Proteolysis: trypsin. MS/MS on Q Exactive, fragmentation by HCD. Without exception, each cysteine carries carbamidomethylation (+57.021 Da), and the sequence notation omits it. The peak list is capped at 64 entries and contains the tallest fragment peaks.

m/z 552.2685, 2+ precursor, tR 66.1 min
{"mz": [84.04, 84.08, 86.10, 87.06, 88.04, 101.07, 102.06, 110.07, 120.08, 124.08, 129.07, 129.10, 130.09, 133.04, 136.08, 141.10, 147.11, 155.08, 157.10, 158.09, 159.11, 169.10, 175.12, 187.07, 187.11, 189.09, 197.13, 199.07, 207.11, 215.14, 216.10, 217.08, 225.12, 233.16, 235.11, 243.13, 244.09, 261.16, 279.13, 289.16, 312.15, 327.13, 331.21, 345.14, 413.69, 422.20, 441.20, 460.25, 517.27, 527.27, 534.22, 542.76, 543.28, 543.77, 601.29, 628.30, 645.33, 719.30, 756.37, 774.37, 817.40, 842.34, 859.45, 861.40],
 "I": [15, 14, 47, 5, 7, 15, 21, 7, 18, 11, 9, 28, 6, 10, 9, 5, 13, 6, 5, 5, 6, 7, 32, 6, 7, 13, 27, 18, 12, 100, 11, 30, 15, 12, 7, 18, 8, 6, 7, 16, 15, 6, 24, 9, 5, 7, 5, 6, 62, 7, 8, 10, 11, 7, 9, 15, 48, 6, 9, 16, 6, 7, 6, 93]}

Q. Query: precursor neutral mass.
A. A neutral mass of 1102.522 Da follows from (m/z − 1.00728) × 2.

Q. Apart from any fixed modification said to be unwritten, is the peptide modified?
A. Negative.

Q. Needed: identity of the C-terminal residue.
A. R, arginine.

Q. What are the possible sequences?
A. EISEQGEGVR (prob. 99%)

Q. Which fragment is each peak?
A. y1 (175.12), y3 (331.21), y4 (460.25), y5 (517.27), y6 (645.33), y7 (774.37), y8 (861.40), b2 (243.13), y1-17 (158.09), y6-17 (628.30), y7-18 (756.37), y8-18^2 (422.20), b2-18 (225.12), b3-18 (312.15), b4-18 (441.20), a1 (102.06), a2 (215.14), internal-GV-28 (129.10), internal-GV (157.10), internal-GE (187.07), internal-SE-28 (189.09), internal-SE-18 (199.07), internal-SE (217.08), internal-GEG (244.09), internal-SEQ-18 (327.13), internal-SEQ (345.14), immonium E-18 (84.04), immonium L/I (86.10), immonium Q (101.07)

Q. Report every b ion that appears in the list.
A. b2.

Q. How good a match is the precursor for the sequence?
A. m/z calculated: 552.2700. Resulting error: -2.7 ppm.

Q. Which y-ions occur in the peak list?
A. y1, y3, y4, y5, y6, y7 and y8.